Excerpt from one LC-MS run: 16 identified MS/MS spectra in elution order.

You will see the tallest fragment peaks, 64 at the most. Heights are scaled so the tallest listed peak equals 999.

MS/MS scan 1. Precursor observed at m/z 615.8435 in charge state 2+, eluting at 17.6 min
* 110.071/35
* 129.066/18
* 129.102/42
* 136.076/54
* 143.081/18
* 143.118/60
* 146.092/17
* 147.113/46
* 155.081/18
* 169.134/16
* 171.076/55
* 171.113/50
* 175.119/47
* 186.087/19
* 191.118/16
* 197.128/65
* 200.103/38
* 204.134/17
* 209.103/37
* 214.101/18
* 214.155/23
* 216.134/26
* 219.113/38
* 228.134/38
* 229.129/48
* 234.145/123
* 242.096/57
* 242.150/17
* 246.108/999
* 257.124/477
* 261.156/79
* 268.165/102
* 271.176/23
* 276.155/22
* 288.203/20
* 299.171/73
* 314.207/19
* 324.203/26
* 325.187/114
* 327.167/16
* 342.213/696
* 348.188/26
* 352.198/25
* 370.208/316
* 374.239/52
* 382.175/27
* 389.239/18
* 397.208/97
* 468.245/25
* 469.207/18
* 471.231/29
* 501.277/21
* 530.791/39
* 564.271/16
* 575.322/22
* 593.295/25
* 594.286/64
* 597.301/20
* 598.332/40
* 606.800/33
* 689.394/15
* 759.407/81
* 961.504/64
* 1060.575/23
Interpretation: GIVGSQK(+114.04)VSGGK
Confidence in the match: 0.90
Molecular formula: C51H91N17O18
Bonds covered: 7 of 11
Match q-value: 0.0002
Protein's organism: Phaffia rhodozyma
Fragment ions:
129.10 → y1-H2O
143.12 → a2
147.11 → y1
171.11 → b2
204.13 → y2
261.16 → y3
348.19 → y4
530.79 → y10++
689.39 → y6
961.50 → y9
1060.58 → y10

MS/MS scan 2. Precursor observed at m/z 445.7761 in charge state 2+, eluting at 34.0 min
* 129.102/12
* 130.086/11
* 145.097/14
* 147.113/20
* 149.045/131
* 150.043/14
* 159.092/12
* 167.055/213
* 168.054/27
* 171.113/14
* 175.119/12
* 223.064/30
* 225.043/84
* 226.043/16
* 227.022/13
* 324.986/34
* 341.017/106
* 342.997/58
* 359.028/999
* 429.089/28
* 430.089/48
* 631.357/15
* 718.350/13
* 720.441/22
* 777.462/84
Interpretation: IGAK(+114.04)FLK
Confidence in the match: 0.85
Molecular formula: C42H71N11O10
Bonds covered: 4 of 6
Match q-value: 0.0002
Protein's organism: Phaffia rhodozyma
Fragment ions:
129.10 → y1-H2O
130.09 → y1-NH3
147.11 → y1
171.11 → b2
631.36 → b5
720.44 → y5
777.46 → y6

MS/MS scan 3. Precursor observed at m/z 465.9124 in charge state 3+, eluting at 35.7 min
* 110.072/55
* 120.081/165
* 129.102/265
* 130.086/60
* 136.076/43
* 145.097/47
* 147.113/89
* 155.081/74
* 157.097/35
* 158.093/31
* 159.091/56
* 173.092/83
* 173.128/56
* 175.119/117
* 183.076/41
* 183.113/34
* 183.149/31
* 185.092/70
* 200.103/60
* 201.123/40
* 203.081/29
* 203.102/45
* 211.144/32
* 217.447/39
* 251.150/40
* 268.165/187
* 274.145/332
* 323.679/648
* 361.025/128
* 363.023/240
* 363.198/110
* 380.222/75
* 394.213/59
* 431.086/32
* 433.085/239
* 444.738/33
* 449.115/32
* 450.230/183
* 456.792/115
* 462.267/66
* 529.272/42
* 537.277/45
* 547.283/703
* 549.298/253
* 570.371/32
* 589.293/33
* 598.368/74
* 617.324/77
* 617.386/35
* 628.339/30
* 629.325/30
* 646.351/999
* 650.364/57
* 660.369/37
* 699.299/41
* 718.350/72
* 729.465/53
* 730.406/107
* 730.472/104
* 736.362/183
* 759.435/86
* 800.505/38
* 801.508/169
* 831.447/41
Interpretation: SK(+114.04)GTTFLPSTSR
Confidence in the match: 0.99
Molecular formula: C59H98N18O21
Bonds covered: 6 of 11
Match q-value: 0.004
Protein's organism: Phaffia rhodozyma
Fragment ions:
120.08 → Imm-F
158.09 → y1-NH3
175.12 → y1
274.15 → y5++
363.20 → y3
450.23 → y4
529.27 → y5-H2O
547.28 → y5
589.29 → b5
660.37 → y6
718.35 → b6-H2O
736.36 → b6

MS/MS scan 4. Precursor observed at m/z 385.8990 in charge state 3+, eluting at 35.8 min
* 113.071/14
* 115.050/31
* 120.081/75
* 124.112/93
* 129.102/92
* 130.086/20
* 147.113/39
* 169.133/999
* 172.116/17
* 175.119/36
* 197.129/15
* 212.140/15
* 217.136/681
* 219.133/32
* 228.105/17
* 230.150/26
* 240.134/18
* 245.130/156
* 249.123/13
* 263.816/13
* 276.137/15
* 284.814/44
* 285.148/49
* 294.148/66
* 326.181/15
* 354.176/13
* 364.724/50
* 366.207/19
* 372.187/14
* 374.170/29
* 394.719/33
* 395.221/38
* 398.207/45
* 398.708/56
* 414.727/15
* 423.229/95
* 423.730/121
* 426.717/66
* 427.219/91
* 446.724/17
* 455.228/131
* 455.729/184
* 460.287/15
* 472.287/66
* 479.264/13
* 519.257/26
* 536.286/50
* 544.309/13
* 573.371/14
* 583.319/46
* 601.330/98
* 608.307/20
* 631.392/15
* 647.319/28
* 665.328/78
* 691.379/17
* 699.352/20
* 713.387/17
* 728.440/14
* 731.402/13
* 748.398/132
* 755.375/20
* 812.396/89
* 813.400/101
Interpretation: GSLVAPTK(+114.04)LR
Confidence in the match: 0.85
Molecular formula: C50H90N16O15
Bonds covered: 3 of 9
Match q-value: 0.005
Protein's organism: Phaffia rhodozyma
Fragment ions:
175.12 → y1
230.15 → a3
240.13 → b3-H2O
364.72 → y5++
631.39 → y4
728.44 → y5

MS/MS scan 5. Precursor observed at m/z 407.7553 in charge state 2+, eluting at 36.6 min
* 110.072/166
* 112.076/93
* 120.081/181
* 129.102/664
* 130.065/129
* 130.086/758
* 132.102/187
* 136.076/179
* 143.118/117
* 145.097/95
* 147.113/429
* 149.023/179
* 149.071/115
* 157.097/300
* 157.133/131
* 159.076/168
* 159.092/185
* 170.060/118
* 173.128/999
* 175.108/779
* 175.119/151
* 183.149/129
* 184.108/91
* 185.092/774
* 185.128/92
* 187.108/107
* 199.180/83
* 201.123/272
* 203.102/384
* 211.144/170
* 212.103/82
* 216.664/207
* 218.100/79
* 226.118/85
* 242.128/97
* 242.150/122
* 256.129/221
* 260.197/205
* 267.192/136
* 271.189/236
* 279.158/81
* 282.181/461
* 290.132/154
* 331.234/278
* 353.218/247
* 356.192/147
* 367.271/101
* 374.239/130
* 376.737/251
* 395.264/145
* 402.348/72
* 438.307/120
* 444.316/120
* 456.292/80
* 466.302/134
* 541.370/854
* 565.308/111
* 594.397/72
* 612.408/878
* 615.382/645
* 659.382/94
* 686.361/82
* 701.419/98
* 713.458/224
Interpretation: TTAPLALK
Confidence in the match: 0.99
Molecular formula: C37H67N9O11
Bonds covered: 7 of 7
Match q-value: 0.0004
Protein's organism: Phaffia rhodozyma
Fragment ions:
129.10 → y1-H2O
130.09 → y1-NH3
147.11 → y1
157.13 → int. LA-CO
175.11 → a2
183.15 → int. PL-CO
185.09 → b2-H2O
185.13 → int. LA
203.10 → b2
211.14 → int. PL
256.13 → b3-H2O
260.20 → y2
271.19 → y5++
282.18 → int. APL
331.23 → y3
353.22 → int. APLA
395.26 → int. PLAL
444.32 → y4
541.37 → y5
612.41 → y6
713.46 → y7

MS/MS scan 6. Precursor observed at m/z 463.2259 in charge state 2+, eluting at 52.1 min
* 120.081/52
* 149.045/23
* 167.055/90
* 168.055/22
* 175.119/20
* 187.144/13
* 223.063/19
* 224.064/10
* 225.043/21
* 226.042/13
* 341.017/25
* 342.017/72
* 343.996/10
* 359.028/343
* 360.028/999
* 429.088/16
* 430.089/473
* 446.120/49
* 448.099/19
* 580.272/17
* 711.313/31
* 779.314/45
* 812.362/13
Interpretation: LTMFEER
Confidence in the match: 0.90
Molecular formula: C40H64N10O13S
Bonds covered: 4 of 6
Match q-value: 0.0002
Protein's organism: Phaffia rhodozyma
Fragment ions:
120.08 → Imm-F
175.12 → y1
187.14 → a2
580.27 → y4
711.31 → y5
812.36 → y6

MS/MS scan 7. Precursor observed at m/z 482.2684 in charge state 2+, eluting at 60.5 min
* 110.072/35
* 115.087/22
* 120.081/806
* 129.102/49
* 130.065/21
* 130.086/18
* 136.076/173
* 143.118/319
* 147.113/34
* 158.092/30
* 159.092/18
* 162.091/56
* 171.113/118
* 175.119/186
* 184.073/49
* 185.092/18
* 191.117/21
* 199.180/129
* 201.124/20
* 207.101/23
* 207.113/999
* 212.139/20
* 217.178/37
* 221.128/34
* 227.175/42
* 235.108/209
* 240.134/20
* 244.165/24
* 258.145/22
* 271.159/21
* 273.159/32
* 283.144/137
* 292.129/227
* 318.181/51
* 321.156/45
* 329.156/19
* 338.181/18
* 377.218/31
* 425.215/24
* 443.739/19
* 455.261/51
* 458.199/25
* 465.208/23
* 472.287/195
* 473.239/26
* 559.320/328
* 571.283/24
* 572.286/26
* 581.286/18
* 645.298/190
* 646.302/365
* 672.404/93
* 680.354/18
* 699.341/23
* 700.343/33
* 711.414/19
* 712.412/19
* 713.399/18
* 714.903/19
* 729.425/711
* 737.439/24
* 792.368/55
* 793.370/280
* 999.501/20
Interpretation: SFGLSPSIR
Confidence in the match: 0.98
Molecular formula: C43H70N12O13
Bonds covered: 5 of 8
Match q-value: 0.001
Protein's organism: Phaffia rhodozyma
Fragment ions:
120.08 → Imm-F
143.12 → int. GL-CO
158.09 → y1-NH3
171.11 → int. GL
175.12 → y1
185.09 → int. SP
201.12 → int. LS
207.11 → a2
235.11 → b2
240.13 → int. GLS-H2O
258.15 → int. GLS
271.16 → y5-H2O++
292.13 → b3
318.18 → int. FGL
455.26 → y4-NH3
472.29 → y4
559.32 → y5
571.28 → b6-H2O
672.40 → y6
711.41 → y7-H2O
729.43 → y7

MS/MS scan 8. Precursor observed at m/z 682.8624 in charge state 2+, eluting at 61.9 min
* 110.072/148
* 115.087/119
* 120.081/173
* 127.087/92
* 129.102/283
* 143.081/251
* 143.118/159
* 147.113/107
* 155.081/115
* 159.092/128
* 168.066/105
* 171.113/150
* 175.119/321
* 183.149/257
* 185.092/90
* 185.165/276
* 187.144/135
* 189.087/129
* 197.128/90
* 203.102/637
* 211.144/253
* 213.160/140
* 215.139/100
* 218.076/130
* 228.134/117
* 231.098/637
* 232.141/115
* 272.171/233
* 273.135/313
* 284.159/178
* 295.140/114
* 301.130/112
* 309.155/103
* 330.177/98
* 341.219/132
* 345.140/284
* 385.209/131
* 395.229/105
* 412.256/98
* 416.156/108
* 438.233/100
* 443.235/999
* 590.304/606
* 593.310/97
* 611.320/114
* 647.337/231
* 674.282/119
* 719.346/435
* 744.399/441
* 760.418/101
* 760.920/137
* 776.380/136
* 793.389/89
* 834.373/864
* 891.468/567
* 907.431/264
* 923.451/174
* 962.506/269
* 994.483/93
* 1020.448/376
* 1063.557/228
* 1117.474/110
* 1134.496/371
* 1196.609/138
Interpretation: STLTAFGTTGGPVR
Confidence in the match: 0.99
Molecular formula: C59H97N17O20
Bonds covered: 7 of 13
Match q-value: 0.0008
Protein's organism: Phaffia rhodozyma
Fragment ions:
120.08 → Imm-F
175.12 → y1
189.09 → b2
284.16 → b3-H2O
385.21 → b4-H2O
744.40 → y8
891.47 → y9
962.51 → y10
994.48 → b11
1063.56 → y11
Likely co-fragmented peptide: TENWDEFPNGR (2+, m/z 682.80): b2 231.10, y2 232.14, b3 345.14, y4 443.24, y5 590.30, y6 719.35, y7 834.37, y8 1020.45, y9 1134.50

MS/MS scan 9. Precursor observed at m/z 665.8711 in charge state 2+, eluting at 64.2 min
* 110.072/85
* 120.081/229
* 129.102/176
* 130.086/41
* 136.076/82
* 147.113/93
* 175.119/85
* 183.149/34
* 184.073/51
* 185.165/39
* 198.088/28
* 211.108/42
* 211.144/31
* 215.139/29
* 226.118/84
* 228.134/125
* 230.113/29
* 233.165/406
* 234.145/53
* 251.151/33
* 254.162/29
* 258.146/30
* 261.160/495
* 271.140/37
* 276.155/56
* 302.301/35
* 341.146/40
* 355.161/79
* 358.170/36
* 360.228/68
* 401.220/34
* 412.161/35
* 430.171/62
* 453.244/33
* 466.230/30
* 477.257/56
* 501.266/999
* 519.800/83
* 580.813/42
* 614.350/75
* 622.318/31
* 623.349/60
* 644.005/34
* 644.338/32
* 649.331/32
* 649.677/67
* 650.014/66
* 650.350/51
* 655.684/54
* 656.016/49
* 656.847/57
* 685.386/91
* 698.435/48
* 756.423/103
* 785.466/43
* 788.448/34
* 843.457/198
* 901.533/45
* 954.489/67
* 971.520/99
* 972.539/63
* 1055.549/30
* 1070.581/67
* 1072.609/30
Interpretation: FLVQSAAIPQEK
Confidence in the match: 0.99
Molecular formula: C61H99N15O18
Bonds covered: 9 of 11
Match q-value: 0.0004
Protein's organism: Phaffia rhodozyma
Fragment ions:
120.08 → Imm-F
129.10 → y1-H2O
130.09 → y1-NH3
147.11 → y1
183.15 → int. IP-CO
211.14 → int. IP
226.12 → int. PQ
228.13 → int. VQ
230.11 → int. SAA
233.17 → a2
258.15 → y2-H2O
261.16 → b2
276.16 → y2
355.16 → int. PQE
358.17 → int. QSAA
360.23 → b3
477.26 → y9-H2O++
501.27 → y4
614.35 → y5
685.39 → y6
756.42 → y7
843.46 → y8
954.49 → y9-NH3
971.52 → y9
1070.58 → y10

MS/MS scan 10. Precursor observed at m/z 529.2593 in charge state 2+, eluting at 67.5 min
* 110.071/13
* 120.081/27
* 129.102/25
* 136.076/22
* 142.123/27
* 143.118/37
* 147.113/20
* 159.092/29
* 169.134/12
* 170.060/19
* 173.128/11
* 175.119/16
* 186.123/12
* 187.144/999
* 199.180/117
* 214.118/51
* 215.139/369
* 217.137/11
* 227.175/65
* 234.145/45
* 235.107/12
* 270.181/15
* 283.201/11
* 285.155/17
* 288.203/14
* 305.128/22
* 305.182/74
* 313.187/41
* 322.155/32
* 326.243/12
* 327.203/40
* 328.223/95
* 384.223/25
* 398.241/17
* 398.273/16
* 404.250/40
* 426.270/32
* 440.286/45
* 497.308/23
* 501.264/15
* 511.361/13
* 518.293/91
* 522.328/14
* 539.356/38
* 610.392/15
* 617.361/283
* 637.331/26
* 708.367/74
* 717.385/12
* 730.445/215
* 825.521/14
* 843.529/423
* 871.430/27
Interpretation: WYAYGELR
Confidence in the match: 0.90
Molecular formula: C51H68N12O13
Bonds covered: 5 of 7
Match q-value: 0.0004
Protein's organism: Phaffia rhodozyma
Fragment ions:
136.08 → Imm-Y
159.09 → Imm-W
175.12 → y1
288.20 → y2
322.16 → a2
637.33 → y5
708.37 → y6
871.43 → y7
Likely co-fragmented peptide: TILIVNVASK (2+, m/z 529.33): y1 147.11, b2 215.14, y2 234.15, y3 305.18, b3 328.22, y4 404.25, y5 518.29, y6 617.36, y7 730.45, y8 843.53

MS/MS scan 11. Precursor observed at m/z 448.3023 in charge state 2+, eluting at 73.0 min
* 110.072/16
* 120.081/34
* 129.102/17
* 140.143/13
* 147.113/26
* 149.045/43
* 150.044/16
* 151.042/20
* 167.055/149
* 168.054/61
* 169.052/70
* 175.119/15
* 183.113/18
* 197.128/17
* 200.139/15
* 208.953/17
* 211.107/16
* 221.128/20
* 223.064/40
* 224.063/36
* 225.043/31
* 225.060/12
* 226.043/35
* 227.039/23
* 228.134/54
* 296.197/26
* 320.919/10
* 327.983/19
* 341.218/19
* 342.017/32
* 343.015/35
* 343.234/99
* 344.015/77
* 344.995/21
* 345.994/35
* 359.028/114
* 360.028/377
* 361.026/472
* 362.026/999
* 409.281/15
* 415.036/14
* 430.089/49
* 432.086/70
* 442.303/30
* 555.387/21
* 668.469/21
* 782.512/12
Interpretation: LNILVPVK
Confidence in the match: 0.90
Molecular formula: C43H78N10O10
Bonds covered: 6 of 7
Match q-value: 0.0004
Protein's organism: Phaffia rhodozyma
Fragment ions:
129.10 → y1-H2O
147.11 → y1
200.14 → a2
211.11 → b2-NH3
228.13 → b2
341.22 → b3
343.23 → y3
442.30 → y4
555.39 → y5
668.47 → y6
782.51 → y7

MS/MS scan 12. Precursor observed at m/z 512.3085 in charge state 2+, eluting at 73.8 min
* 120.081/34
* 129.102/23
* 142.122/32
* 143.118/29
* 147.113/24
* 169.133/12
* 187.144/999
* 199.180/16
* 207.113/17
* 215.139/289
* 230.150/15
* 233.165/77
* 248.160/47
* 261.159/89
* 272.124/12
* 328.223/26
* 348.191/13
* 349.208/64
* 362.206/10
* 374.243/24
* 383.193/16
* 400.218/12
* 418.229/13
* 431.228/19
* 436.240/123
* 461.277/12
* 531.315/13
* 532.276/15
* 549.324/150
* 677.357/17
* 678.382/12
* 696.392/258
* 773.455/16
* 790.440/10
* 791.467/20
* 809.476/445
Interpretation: TIIFLSTTK
Confidence in the match: 0.99
Molecular formula: C48H82N10O14
Bonds covered: 7 of 8
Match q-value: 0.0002
Protein's organism: Phaffia rhodozyma
Fragment ions:
120.08 → Imm-F
129.10 → y1-H2O
147.11 → y1
187.14 → a2
215.14 → b2
230.15 → y2-H2O
233.17 → int. IF-CO
248.16 → y2
261.16 → int. IF
328.22 → b3
348.19 → int. FLS
349.21 → y3
374.24 → int. IIF
418.23 → y4-H2O
436.24 → y4
461.28 → int. IFLS
531.32 → y5-H2O
549.32 → y5
678.38 → y6-H2O
696.39 → y6
791.47 → y7-H2O
809.48 → y7

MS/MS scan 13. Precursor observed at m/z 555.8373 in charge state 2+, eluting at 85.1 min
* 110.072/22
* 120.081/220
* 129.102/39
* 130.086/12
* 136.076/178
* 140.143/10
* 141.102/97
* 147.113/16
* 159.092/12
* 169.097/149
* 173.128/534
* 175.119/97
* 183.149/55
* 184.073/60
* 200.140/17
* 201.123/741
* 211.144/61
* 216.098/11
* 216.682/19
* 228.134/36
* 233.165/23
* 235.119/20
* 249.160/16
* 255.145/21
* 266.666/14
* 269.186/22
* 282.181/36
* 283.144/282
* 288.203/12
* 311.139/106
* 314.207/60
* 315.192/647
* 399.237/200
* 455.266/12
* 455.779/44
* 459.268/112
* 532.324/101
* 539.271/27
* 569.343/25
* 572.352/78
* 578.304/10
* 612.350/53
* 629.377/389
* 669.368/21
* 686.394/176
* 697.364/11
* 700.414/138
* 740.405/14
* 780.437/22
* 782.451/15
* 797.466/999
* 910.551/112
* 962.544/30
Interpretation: TVLPAPPFLR
Confidence in the match: 0.99
Molecular formula: C54H87N13O12
Bonds covered: 7 of 9
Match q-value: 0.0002
Protein's organism: Phaffia rhodozyma
Fragment ions:
120.08 → Imm-F
141.10 → int. PA-CO
169.10 → int. PA
173.13 → a2
175.12 → y1
183.15 → int. LP-CO
201.12 → b2
211.14 → int. LP
282.18 → int. LPA
288.20 → y2
314.21 → b3
315.19 → y5++
399.24 → y7++
455.27 → int. PPFL
455.78 → y8++
532.32 → y4
612.35 → y5-NH3
629.38 → y5
700.41 → y6
780.44 → y7-NH3
797.47 → y7
910.55 → y8

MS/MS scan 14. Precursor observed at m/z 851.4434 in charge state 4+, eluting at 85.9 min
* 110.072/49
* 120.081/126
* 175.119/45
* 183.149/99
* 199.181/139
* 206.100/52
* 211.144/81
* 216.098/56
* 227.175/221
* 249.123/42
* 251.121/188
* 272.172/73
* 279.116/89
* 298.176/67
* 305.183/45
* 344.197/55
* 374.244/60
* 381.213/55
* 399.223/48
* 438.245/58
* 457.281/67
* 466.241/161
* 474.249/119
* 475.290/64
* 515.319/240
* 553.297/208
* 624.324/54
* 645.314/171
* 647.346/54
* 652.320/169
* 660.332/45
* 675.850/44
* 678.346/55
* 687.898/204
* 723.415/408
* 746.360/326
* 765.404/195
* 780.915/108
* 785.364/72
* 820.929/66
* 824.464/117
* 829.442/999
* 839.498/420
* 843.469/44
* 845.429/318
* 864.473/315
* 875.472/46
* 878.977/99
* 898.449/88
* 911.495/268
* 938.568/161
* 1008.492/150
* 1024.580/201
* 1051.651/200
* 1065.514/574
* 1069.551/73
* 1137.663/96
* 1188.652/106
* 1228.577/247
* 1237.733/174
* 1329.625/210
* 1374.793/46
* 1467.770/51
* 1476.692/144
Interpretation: MFPLSTPEVDTK(+114.04)SVVPPLGPNAILSASNHNR
Confidence in the match: 0.90
Molecular formula: C149H240N42O47S
Bonds covered: 8 of 30
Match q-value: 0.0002
Protein's organism: Phaffia rhodozyma
Fragment ions:
110.07 → Imm-H
120.08 → Imm-F
175.12 → y1
251.12 → a2
279.12 → b2
298.18 → int. PLS
399.22 → int. PLST
553.30 → y16+++
675.85 → y13++
780.92 → y15++
785.36 → y7
820.93 → y16-NH3++
829.44 → y16++
878.98 → y17++
898.45 → y8

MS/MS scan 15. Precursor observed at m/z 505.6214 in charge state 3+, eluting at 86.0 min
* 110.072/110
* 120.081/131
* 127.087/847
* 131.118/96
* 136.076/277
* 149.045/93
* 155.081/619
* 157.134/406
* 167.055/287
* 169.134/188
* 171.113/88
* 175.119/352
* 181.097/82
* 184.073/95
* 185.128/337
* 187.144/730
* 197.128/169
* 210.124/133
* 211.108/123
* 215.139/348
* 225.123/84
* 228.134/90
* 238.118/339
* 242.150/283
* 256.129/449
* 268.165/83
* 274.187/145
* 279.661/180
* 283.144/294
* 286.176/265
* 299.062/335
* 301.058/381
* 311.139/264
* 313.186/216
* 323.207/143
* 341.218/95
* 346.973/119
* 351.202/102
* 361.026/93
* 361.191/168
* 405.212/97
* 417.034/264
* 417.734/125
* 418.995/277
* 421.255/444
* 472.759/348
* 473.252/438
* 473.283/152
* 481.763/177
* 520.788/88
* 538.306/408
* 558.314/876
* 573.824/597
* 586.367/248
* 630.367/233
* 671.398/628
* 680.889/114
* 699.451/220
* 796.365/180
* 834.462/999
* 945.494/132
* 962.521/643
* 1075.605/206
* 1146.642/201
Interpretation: GPTLALQYLHFVR
Confidence in the match: 0.99
Molecular formula: C72H111N19O17
Bonds covered: 11 of 12
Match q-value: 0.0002
Protein's organism: Phaffia rhodozyma
Fragment ions:
110.07 → Imm-H
120.08 → Imm-F
127.09 → a2
136.08 → Imm-Y
155.08 → b2
157.13 → int. LA-CO
175.12 → y1
185.13 → int. LA
187.14 → int. TL-CO
197.13 → int. TL-H2O
215.14 → int. TL
228.13 → a3
238.12 → b3-H2O
242.15 → int. LQ
256.13 → b3
268.17 → int. TLA-H2O
274.19 → y2
279.66 → y4++
286.18 → int. TLA
313.19 → int. ALQ
351.20 → b4-H2O
405.21 → int. LQY
417.73 → y6++
421.26 → y3
473.25 → y7-NH3++
481.76 → y7++
538.31 → y8++
558.31 → y4
573.82 → y9++
630.37 → y10++
671.40 → y5
680.89 → y11++
834.46 → y6
945.49 → y7-NH3
962.52 → y7
1075.61 → y8
1146.64 → y9

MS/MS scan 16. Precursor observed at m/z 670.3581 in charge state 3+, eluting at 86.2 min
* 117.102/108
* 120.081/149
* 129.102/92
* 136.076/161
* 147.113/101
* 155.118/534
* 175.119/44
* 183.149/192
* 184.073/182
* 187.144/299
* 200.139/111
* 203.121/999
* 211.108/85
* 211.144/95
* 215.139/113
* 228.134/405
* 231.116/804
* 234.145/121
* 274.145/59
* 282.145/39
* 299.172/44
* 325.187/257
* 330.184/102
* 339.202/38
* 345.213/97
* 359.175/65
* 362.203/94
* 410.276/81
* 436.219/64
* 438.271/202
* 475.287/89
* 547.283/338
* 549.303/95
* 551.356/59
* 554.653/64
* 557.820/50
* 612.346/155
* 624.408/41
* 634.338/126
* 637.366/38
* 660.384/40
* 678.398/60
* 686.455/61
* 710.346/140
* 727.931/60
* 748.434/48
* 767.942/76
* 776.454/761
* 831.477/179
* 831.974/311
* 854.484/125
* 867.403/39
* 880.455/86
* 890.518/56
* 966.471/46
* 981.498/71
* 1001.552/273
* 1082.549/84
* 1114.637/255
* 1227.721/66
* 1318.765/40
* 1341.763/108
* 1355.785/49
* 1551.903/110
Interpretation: TIETLQQITTGLYPSSTR
Confidence in the match: 0.90
Molecular formula: C87H145N23O31
Bonds covered: 7 of 17
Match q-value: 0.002
Protein's organism: Phaffia rhodozyma
Fragment ions:
136.08 → Imm-Y
175.12 → y1
187.14 → a2
215.14 → b2
274.15 → y5++
547.28 → y5
710.35 → y6
880.46 → y8
981.50 → y9
1082.55 → y10

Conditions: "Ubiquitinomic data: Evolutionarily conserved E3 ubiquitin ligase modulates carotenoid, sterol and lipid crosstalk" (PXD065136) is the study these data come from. Source organism: Phaffia rhodozyma. Experimental condition: strain: CBS 6938; genotype: wild type; material: cells; time: 12 h culture; extract: K-ε-GG ubiquitin remnant peptide enrichment. Protease used: trypsin. The peptide ions were fragmented by HCD; the mass spectrometer was Q Exactive HF-X.